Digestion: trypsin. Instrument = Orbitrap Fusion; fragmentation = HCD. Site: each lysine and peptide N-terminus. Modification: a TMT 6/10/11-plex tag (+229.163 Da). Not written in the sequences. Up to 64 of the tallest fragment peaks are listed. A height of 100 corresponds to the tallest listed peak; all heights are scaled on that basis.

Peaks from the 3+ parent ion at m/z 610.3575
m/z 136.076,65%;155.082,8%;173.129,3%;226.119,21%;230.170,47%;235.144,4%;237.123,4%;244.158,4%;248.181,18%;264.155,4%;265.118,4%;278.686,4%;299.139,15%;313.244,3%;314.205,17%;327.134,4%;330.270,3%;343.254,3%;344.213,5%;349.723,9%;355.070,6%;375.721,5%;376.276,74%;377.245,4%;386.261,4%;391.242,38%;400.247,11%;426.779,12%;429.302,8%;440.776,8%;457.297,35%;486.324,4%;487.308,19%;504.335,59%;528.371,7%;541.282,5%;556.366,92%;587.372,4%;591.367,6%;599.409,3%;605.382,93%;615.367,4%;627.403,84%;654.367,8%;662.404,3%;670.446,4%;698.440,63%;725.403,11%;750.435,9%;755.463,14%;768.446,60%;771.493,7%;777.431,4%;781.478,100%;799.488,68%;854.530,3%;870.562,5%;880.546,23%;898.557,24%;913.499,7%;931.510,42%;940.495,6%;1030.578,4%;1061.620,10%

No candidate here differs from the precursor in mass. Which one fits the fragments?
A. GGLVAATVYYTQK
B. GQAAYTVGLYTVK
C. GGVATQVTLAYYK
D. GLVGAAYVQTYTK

Choice A, GGLVAATVYYTQK. Count the b and y ions that match: 14 for A, 2 for B, 3 for C and 4 for D.

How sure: 99%
Matched peaks:
- b7-H2O, 781.478
- y3, 605.382
- b4, 556.366
- b5, 627.403
- y1, 376.276
- b7, 799.488
- imm(Y), 136.076
- b6, 698.440
- y4, 768.446
- y2, 504.335
- tag ion, 230.170
- y5, 931.510
- b3, 457.297
- b8, 898.557
- b8-H2O, 880.546
- y2-NH3, 487.308
- internal YY-CO, 299.139
- b9, 1061.620
- y4-H2O, 750.435
- a3, 429.302
- a4, 528.371
- a7, 771.493
- y5-H2O, 913.499
- y4-H2O 2+, 375.721
- a8, 870.562
- b2, 344.213
- y3-H2O, 587.372
- y2-H2O, 486.324
- internal YT, 265.118
- internal YT-CO, 237.123
- a6, 670.446
- y2-NH3 2+, 244.158
- internal YY, 327.134
- y6, 1030.578
- a5, 599.409